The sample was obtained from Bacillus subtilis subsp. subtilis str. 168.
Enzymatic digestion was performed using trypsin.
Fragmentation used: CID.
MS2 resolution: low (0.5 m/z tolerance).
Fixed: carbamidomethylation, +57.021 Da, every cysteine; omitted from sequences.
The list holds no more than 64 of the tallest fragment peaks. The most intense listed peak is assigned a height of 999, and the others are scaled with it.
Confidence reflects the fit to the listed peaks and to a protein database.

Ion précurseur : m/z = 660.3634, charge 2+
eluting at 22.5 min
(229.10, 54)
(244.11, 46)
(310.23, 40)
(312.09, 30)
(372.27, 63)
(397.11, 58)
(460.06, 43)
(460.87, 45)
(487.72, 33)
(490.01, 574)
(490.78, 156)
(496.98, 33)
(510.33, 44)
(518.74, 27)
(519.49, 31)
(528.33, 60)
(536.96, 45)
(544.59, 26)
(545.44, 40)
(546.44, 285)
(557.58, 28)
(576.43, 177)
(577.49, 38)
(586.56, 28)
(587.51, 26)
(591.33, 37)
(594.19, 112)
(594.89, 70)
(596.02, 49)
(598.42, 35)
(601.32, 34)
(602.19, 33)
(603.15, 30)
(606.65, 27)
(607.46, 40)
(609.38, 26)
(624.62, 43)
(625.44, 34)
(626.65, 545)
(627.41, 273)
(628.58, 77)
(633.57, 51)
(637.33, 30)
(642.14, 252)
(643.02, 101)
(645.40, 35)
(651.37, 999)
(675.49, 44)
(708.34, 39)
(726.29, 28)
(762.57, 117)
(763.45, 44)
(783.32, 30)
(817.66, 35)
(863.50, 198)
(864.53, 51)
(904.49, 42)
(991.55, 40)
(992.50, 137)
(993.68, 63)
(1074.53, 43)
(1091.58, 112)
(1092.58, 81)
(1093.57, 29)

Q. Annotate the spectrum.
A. 244.11 y2 +PK, 372.27 y3 +K, 576.43 y5 +GF, 675.49 y6 +V, 762.57 y7 +S, 863.50 y8 +T, 992.50 y9 +E, 1091.58 y10 +V, 546.44 y10++, 229.10 b2 +EV, 645.40 b6, 1074.53 y10-NH3, 310.23 b3-H2O, 726.29 b7-H2O, 783.32 b8-H2O, 651.37 precursor-H2O++, 577.49 y5 iso1, 763.45 y7 iso1, 864.53 y8 iso1, 993.68 y9 iso1, 1092.58 y10 iso1

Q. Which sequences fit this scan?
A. EVVETSVGFKPK (near certain, 99%)